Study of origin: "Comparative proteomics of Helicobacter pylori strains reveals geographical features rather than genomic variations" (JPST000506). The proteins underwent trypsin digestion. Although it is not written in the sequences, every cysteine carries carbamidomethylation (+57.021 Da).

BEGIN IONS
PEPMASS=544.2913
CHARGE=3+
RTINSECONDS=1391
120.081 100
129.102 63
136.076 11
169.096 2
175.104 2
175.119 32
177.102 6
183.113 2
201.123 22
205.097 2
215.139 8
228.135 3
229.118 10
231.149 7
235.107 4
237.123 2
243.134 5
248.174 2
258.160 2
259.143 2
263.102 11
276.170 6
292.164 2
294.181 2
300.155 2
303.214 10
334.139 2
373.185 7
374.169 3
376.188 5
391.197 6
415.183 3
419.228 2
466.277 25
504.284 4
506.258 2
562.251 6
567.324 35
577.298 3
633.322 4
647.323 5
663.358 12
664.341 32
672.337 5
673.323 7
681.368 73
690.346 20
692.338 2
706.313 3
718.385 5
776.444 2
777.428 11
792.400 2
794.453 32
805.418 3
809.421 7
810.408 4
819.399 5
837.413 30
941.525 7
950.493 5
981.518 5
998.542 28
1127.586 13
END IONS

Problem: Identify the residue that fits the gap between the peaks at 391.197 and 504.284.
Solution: A gap of 113.087 fits leucine or isoleucine (L/I), residue mass 113.084.

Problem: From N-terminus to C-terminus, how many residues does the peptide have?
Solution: Length: 13 residues.

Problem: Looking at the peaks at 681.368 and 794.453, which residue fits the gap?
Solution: That is a gap of 113.085, so it matches leucine or isoleucine (L/I) (residue mass 113.084).

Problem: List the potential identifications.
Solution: KFDLEGFLNTYKR
ID confidence: 99%

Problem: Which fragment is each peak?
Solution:
m/z 120.081: immonium F
m/z 136.076: immonium Y
m/z 175.119: y1+
m/z 177.102: internal GF-CO
m/z 201.123: internal DL-CO
m/z 205.097: internal GF
m/z 215.139: internal LE-CO
m/z 228.135: internal LN
m/z 229.118: internal DL
m/z 235.107: internal FD-CO
m/z 243.134: internal LE
m/z 248.174: a2+
m/z 258.160: b2-H2O+
m/z 259.143: b2-NH3+
m/z 263.102: internal FD
m/z 276.170: b2+
m/z 292.164: internal YK
m/z 300.155: internal LEG
m/z 303.214: y2+
m/z 334.139: internal EGF
m/z 373.185: b3-H2O+
m/z 374.169: b3-NH3+
m/z 376.188: internal FDL
m/z 391.197: b3+
m/z 415.183: internal DLEG
m/z 466.277: y3+
m/z 504.284: b4+
m/z 567.324: y4+
m/z 633.322: b5+
m/z 663.358: y5-H2O+
m/z 664.341: y5-NH3+
m/z 672.337: b6-H2O+
m/z 673.323: b6-NH3+
m/z 681.368: y5+
m/z 690.346: b6+
m/z 776.444: y6-H2O+
m/z 777.428: y6-NH3+
m/z 794.453: y6+
m/z 809.421: a7+
m/z 819.399: b7-H2O+
m/z 837.413: b7+
m/z 941.525: y7+
m/z 950.493: b8+
m/z 981.518: y8-NH3+
m/z 998.542: y8+
m/z 1127.586: y9+

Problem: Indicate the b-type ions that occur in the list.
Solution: b2, b3, b4, b5, b6, b7 and b8.

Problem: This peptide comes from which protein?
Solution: Ribosomal silencing factor RsfS (rsfS, A0A086RX22, Helicobacter pylori), residues 94 to 106.